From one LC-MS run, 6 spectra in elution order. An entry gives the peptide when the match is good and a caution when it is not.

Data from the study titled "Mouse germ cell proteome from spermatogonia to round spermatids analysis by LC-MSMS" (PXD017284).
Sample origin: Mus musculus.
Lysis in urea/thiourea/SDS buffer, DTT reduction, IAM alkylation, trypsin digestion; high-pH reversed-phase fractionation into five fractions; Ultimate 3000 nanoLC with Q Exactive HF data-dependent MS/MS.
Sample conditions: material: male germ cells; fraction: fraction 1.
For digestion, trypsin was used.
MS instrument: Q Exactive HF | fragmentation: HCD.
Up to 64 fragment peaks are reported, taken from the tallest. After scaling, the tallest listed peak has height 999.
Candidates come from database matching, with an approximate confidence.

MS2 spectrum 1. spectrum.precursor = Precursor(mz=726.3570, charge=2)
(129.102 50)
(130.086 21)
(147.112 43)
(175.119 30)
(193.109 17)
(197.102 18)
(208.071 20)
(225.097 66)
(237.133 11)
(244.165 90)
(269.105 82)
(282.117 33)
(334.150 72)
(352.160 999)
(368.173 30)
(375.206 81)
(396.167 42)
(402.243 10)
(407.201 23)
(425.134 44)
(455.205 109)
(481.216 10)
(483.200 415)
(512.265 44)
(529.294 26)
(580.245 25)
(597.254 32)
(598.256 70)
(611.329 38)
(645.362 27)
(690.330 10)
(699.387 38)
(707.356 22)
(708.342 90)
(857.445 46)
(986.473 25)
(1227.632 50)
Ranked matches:
- SHGAIEPDKDNIR [moderate, 75%]
Fragment matches:
(129.102 50) [n/a]
(130.086 21) [n/a]
(147.112 43) [n/a]
(175.119 30) [y1]
(193.109 17) [n/a]
(197.102 18) [a2]
(208.071 20) [n/a]
(225.097 66) [b2]
(237.133 11) [n/a]
(244.165 90) [n/a]
(269.105 82) [n/a]
(282.117 33) [b3]
(334.150 72) [n/a]
(352.160 999) [n/a]
(368.173 30) [n/a]
(375.206 81) [n/a]
(396.167 42) [n/a]
(402.243 10) [y3]
(407.201 23) [n/a]
(425.134 44) [n/a]
(455.205 109) [n/a]
(481.216 10) [n/a]
(483.200 415) [n/a]
(512.265 44) [n/a]
(529.294 26) [n/a]
(580.245 25) [n/a]
(597.254 32) [n/a]
(598.256 70) [n/a]
(611.329 38) [n/a]
(645.362 27) [y5]
(690.330 10) [n/a]
(699.387 38) [n/a]
(707.356 22) [n/a]
(708.342 90) [n/a]
(857.445 46) [y7]
(986.473 25) [y8]
(1227.632 50) [y11]

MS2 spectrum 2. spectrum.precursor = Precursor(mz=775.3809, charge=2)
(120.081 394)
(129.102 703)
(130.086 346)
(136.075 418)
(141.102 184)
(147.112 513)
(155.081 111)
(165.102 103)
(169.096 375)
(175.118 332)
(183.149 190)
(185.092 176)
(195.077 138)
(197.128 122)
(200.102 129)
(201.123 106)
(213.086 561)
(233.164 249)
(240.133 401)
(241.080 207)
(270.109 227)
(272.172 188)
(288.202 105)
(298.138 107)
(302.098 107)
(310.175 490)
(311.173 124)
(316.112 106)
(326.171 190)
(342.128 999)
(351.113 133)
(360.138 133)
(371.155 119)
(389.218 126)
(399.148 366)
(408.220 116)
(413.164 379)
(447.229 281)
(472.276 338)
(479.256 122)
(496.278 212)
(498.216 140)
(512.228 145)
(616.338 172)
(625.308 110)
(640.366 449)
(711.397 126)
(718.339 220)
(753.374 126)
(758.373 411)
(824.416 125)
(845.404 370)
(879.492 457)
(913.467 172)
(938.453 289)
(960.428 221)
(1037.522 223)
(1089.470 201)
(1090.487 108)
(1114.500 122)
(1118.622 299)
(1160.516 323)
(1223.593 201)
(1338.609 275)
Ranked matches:
- LPDGEVNAQESVYK via the M+1 peak [very strong, 99%]
Calculated monoisotopic mass: 1547.7468 Da | Matched intensity: 36% | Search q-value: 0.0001
Fragment matches:
(120.081 394) [n/a]
(129.102 703) [y1-H2O]
(130.086 346) [y1-NH3]
(136.075 418) [imm. Y]
(141.102 184) [n/a]
(147.112 513) [y1]
(155.081 111) [n/a]
(165.102 103) [n/a]
(169.096 375) [n/a]
(175.118 332) [n/a]
(183.149 190) [a2]
(185.092 176) [n/a]
(195.077 138) [n/a]
(197.128 122) [n/a]
(200.102 129) [n/a]
(201.123 106) [n/a]
(213.086 561) [n/a]
(233.164 249) [n/a]
(240.133 401) [n/a]
(241.080 207) [n/a]
(270.109 227) [int. PDG]
(272.172 188) [n/a]
(288.202 105) [n/a]
(298.138 107) [n/a]
(302.098 107) [int. DGE]
(310.175 490) [y2]
(311.173 124) [n/a]
(316.112 106) [n/a]
(326.171 190) [b3]
(342.128 999) [n/a]
(351.113 133) [n/a]
(360.138 133) [n/a]
(371.155 119) [n/a]
(389.218 126) [n/a]
(399.148 366) [int. PDGE]
(408.220 116) [n/a]
(413.164 379) [n/a]
(447.229 281) [n/a]
(472.276 338) [n/a]
(479.256 122) [y4-NH3]
(496.278 212) [y4]
(498.216 140) [int. PDGEV]
(512.228 145) [b5]
(616.338 172) [n/a]
(625.308 110) [y5]
(640.366 449) [n/a]
(711.397 126) [n/a]
(718.339 220) [y13 2+]
(753.374 126) [y6]
(758.373 411) [n/a]
(824.416 125) [y7]
(845.404 370) [n/a]
(879.492 457) [n/a]
(913.467 172) [n/a]
(938.453 289) [y8]
(960.428 221) [n/a]
(1037.522 223) [y9]
(1089.470 201) [n/a]
(1090.487 108) [n/a]
(1114.500 122) [n/a]
(1118.622 299) [n/a]
(1160.516 323) [n/a]
(1223.593 201) [y11]
(1338.609 275) [y12]

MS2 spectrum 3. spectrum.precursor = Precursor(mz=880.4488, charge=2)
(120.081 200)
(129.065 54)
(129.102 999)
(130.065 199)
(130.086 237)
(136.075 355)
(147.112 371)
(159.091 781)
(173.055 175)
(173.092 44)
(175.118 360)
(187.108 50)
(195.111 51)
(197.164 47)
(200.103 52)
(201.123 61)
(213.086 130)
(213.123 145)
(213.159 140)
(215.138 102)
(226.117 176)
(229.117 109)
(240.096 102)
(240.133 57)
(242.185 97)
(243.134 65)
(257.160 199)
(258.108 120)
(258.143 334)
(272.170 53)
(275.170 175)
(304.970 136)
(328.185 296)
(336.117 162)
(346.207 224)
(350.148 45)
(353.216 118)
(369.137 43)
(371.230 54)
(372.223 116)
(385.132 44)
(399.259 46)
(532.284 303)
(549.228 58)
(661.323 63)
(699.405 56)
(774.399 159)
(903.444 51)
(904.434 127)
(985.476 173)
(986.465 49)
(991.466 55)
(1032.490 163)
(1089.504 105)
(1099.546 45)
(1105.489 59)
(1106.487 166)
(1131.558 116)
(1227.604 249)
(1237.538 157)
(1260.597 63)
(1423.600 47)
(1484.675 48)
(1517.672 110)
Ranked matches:
- KLEQEVEELEWAQK via the M+1 peak [very strong, 99%]
Calculated monoisotopic mass: 1757.8836 Da | Matched intensity: 51% | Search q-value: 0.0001
Fragment matches:
(120.081 200) [n/a]
(129.065 54) [n/a]
(129.102 999) [y1-H2O]
(130.065 199) [n/a]
(130.086 237) [y1-NH3]
(136.075 355) [n/a]
(147.112 371) [y1]
(159.091 781) [imm. W]
(173.055 175) [n/a]
(173.092 44) [n/a]
(175.118 360) [n/a]
(187.108 50) [n/a]
(195.111 51) [n/a]
(197.164 47) [n/a]
(200.103 52) [n/a]
(201.123 61) [n/a]
(213.086 130) [n/a]
(213.123 145) [n/a]
(213.159 140) [n/a]
(215.138 102) [n/a]
(226.117 176) [n/a]
(229.117 109) [n/a]
(240.096 102) [n/a]
(240.133 57) [n/a]
(242.185 97) [b2]
(243.134 65) [n/a]
(257.160 199) [y2-H2O]
(258.108 120) [n/a]
(258.143 334) [y2-NH3]
(272.170 53) [n/a]
(275.170 175) [y2]
(304.970 136) [n/a]
(328.185 296) [n/a]
(336.117 162) [n/a]
(346.207 224) [y3]
(350.148 45) [n/a]
(353.216 118) [b3-H2O]
(369.137 43) [n/a]
(371.230 54) [b3]
(372.223 116) [n/a]
(385.132 44) [n/a]
(399.259 46) [n/a]
(532.284 303) [y4]
(549.228 58) [n/a]
(661.323 63) [y5]
(699.405 56) [n/a]
(774.399 159) [y6]
(903.444 51) [y7]
(904.434 127) [n/a]
(985.476 173) [b8]
(986.465 49) [n/a]
(991.466 55) [n/a]
(1032.490 163) [y8]
(1089.504 105) [n/a]
(1099.546 45) [n/a]
(1105.489 59) [n/a]
(1106.487 166) [n/a]
(1131.558 116) [y9]
(1227.604 249) [b10]
(1237.538 157) [n/a]
(1260.597 63) [y10]
(1423.600 47) [n/a]
(1484.675 48) [n/a]
(1517.672 110) [n/a]

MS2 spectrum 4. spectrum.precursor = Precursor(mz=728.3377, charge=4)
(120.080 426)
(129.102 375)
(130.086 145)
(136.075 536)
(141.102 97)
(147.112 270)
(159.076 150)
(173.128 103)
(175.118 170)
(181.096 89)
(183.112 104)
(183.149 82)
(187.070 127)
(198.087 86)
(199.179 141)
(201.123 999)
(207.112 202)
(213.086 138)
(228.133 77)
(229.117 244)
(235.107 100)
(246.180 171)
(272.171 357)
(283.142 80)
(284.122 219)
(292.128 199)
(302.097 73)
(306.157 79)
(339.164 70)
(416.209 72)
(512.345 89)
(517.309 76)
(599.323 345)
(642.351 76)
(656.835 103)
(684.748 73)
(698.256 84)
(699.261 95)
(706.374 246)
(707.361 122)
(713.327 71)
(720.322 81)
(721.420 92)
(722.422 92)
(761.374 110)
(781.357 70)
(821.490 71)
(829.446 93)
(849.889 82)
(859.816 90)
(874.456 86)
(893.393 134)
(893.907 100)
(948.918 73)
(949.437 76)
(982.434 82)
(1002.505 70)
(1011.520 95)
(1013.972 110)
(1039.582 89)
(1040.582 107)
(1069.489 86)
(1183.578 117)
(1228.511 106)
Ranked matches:
- DLQSFYQLQSHYEEEHLEDRDVK via the M+2 peak [very strong, 98%]
Calculated monoisotopic mass: 2907.3311 Da | Matched intensity: 44% | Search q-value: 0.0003
Fragment matches:
(120.080 426) [imm. F]
(129.102 375) [y1-H2O]
(130.086 145) [y1-NH3]
(136.075 536) [imm. Y]
(141.102 97) [n/a]
(147.112 270) [y1]
(159.076 150) [n/a]
(173.128 103) [n/a]
(175.118 170) [n/a]
(181.096 89) [n/a]
(183.112 104) [n/a]
(183.149 82) [n/a]
(187.070 127) [n/a]
(198.087 86) [n/a]
(199.179 141) [n/a]
(201.123 999) [a2]
(207.112 202) [n/a]
(213.086 138) [n/a]
(228.133 77) [n/a]
(229.117 244) [b2]
(235.107 100) [n/a]
(246.180 171) [y2]
(272.171 357) [n/a]
(283.142 80) [n/a]
(284.122 219) [n/a]
(292.128 199) [n/a]
(302.097 73) [n/a]
(306.157 79) [n/a]
(339.164 70) [b3-H2O]
(416.209 72) [n/a]
(512.345 89) [n/a]
(517.309 76) [y4]
(599.323 345) [n/a]
(642.351 76) [n/a]
(656.835 103) [n/a]
(684.748 73) [n/a]
(698.256 84) [n/a]
(699.261 95) [n/a]
(706.374 246) [n/a]
(707.361 122) [n/a]
(713.327 71) [n/a]
(720.322 81) [n/a]
(721.420 92) [n/a]
(722.422 92) [n/a]
(761.374 110) [y6]
(781.357 70) [y12 2+]
(821.490 71) [n/a]
(829.446 93) [n/a]
(849.889 82) [y13 2+]
(859.816 90) [n/a]
(874.456 86) [y7]
(893.393 134) [y14 2+]
(893.907 100) [n/a]
(948.918 73) [y15-NH3 2+]
(949.437 76) [n/a]
(982.434 82) [n/a]
(1002.505 70) [n/a]
(1011.520 95) [y8]
(1013.972 110) [y16 2+]
(1039.582 89) [n/a]
(1040.582 107) [n/a]
(1069.489 86) [y17-NH3 2+]
(1183.578 117) [n/a]
(1228.511 106) [n/a]

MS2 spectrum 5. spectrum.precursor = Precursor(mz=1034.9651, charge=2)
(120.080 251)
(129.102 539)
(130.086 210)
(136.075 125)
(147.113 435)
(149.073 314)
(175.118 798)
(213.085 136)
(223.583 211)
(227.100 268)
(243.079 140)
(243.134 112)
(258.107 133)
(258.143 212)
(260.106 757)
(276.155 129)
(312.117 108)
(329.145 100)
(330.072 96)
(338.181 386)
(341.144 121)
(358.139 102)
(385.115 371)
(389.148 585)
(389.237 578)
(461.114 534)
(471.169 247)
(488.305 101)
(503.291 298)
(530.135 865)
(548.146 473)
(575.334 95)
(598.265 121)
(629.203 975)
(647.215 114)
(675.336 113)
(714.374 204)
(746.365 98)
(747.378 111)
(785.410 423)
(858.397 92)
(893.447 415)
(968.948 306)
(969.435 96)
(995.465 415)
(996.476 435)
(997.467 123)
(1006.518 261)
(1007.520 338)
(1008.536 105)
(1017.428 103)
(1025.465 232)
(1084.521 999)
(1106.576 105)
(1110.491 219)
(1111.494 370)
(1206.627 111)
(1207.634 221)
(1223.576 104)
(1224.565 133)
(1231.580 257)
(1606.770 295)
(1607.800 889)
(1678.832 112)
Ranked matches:
- MPEEDNKIDHFIMEYR via the M+2 peak [moderate, 80%]
- MPEEDN[Deamidated]KIDHFIMEYR via the M+1 peak [very weak, 10%]
Fragment matches under the best match:
(120.080 251) [imm. F]
(129.102 539) [n/a]
(130.086 210) [n/a]
(136.075 125) [imm. Y]
(147.113 435) [n/a]
(149.073 314) [n/a]
(175.118 798) [y1]
(213.085 136) [n/a]
(223.583 211) [n/a]
(227.100 268) [n/a]
(243.079 140) [n/a]
(243.134 112) [n/a]
(258.107 133) [n/a]
(258.143 212) [n/a]
(260.106 757) [n/a]
(276.155 129) [n/a]
(312.117 108) [n/a]
(329.145 100) [n/a]
(330.072 96) [n/a]
(338.181 386) [y2]
(341.144 121) [n/a]
(358.139 102) [b3]
(385.115 371) [n/a]
(389.148 585) [n/a]
(389.237 578) [n/a]
(461.114 534) [n/a]
(471.169 247) [n/a]
(488.305 101) [n/a]
(503.291 298) [n/a]
(530.135 865) [n/a]
(548.146 473) [n/a]
(575.334 95) [n/a]
(598.265 121) [y4]
(629.203 975) [n/a]
(647.215 114) [n/a]
(675.336 113) [n/a]
(714.374 204) [n/a]
(746.365 98) [n/a]
(747.378 111) [n/a]
(785.410 423) [n/a]
(858.397 92) [n/a]
(893.447 415) [n/a]
(968.948 306) [n/a]
(969.435 96) [n/a]
(995.465 415) [y7]
(996.476 435) [y7 isotope]
(997.467 123) [n/a]
(1006.518 261) [n/a]
(1007.520 338) [n/a]
(1008.536 105) [n/a]
(1017.428 103) [n/a]
(1025.465 232) [n/a]
(1084.521 999) [n/a]
(1106.576 105) [n/a]
(1110.491 219) [y8]
(1111.494 370) [y8 isotope]
(1206.627 111) [n/a]
(1207.634 221) [n/a]
(1223.576 104) [y9]
(1224.565 133) [n/a]
(1231.580 257) [n/a]
(1606.770 295) [n/a]
(1607.800 889) [n/a]
(1678.832 112) [n/a]

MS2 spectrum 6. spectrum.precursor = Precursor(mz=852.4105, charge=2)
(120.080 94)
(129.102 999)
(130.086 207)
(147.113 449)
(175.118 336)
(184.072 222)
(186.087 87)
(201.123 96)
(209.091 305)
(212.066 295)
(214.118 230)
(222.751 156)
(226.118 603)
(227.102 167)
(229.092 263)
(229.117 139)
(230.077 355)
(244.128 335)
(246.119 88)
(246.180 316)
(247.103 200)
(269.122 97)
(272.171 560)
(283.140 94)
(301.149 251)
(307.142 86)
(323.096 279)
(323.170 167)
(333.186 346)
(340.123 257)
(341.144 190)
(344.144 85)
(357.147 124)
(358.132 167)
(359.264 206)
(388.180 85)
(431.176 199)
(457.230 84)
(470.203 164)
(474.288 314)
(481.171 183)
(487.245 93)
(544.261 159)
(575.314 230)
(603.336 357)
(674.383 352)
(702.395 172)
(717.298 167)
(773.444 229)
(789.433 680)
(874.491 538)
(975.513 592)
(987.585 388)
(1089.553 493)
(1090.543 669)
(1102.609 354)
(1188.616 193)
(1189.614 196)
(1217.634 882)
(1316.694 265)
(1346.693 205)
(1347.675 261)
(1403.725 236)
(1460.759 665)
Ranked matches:
- NNQGTVN[Deamidated]WSVEDIVK [very weak, 35%]
- NN[Deamidated]QGTVNWSVEDIVK [very weak, 30%]
- N[Deamidated]NQGTVNWSVEDIVK [very weak, 25%]
Fragment matches under the best match:
(120.080 94) [n/a]
(129.102 999) [y1-H2O]
(130.086 207) [y1-NH3]
(147.113 449) [y1]
(175.118 336) [n/a]
(184.072 222) [n/a]
(186.087 87) [n/a]
(201.123 96) [n/a]
(209.091 305) [n/a]
(212.066 295) [b2-NH3]
(214.118 230) [n/a]
(222.751 156) [n/a]
(226.118 603) [n/a]
(227.102 167) [n/a]
(229.092 263) [b2]
(229.117 139) [n/a]
(230.077 355) [n/a]
(244.128 335) [n/a]
(246.119 88) [n/a]
(246.180 316) [y2]
(247.103 200) [n/a]
(269.122 97) [n/a]
(272.171 560) [n/a]
(283.140 94) [n/a]
(301.149 251) [n/a]
(307.142 86) [n/a]
(323.096 279) [n/a]
(323.170 167) [n/a]
(333.186 346) [n/a]
(340.123 257) [b3-NH3]
(341.144 190) [n/a]
(344.144 85) [int. VED]
(357.147 124) [b3]
(358.132 167) [n/a]
(359.264 206) [y3]
(388.180 85) [n/a]
(431.176 199) [int. SVED]
(457.230 84) [int. VEDI]
(470.203 164) [n/a]
(474.288 314) [y4]
(481.171 183) [n/a]
(487.245 93) [n/a]
(544.261 159) [n/a]
(575.314 230) [n/a]
(603.336 357) [y5]
(674.383 352) [n/a]
(702.395 172) [y6]
(717.298 167) [n/a]
(773.444 229) [n/a]
(789.433 680) [y7]
(874.491 538) [n/a]
(975.513 592) [y8]
(987.585 388) [n/a]
(1089.553 493) [n/a]
(1090.543 669) [y9]
(1102.609 354) [n/a]
(1188.616 193) [n/a]
(1189.614 196) [y10]
(1217.634 882) [n/a]
(1316.694 265) [n/a]
(1346.693 205) [n/a]
(1347.675 261) [y12]
(1403.725 236) [n/a]
(1460.759 665) [n/a]